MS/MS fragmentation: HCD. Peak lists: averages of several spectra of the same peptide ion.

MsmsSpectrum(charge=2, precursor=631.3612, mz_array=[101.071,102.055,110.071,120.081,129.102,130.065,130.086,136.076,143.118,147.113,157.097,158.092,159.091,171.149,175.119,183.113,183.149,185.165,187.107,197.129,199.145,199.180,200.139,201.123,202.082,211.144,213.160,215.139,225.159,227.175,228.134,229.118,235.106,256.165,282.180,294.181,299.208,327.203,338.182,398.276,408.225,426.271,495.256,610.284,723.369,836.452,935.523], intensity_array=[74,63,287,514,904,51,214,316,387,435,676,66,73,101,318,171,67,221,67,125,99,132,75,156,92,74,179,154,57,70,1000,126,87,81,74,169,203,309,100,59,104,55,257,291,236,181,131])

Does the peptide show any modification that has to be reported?
Yes, the peptide has deamidation on N8.

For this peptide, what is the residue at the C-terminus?
Residue: lysine (K).

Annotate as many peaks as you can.
147.113 = y(1)+ | 294.181 = y(2)+ | 408.225 = y(3)+ | 495.256 = y(4)+ | 610.284 = y(5)+ | 723.369 = y(6)+ | 836.452 = y(7)+ | 935.523 = y(8)+ | 157.097 = b(2)+ | 228.134 = b(3)+ | 327.203 = b(4)+ | 426.271 = b(5)+ | 130.086 = y(1)-NH3+ | 129.102 = a(2)+ | 200.139 = a(3)+ | 299.208 = a(4)+ | 398.276 = a(5)+ | 171.149 = internal VV-CO | 185.165 = internal VI-CO | 199.145 = internal VV | 199.180 = internal II-CO | 201.123 = internal IN(deam)-CO | 202.082 = internal SN | 213.160 = internal VI | 227.175 = internal II | 229.118 = internal IN(deam) | 120.081 = immonium F

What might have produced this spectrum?
1. GVAVVIIN(deam)SNFK | 0.98

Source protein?
Galactokinase (galK, P0A6T3), residues 204 to 215.

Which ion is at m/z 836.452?
It is y(7)+ at m/z 836.452: the last 7 residues (IINSNFK), charge 1+.

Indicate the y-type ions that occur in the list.
y1, y2, y3, y4, y5, y6, y7 and y8.

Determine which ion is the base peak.
At m/z 228.134: b(3)+, corresponding to the first 3 residues (GVA), charge 1+.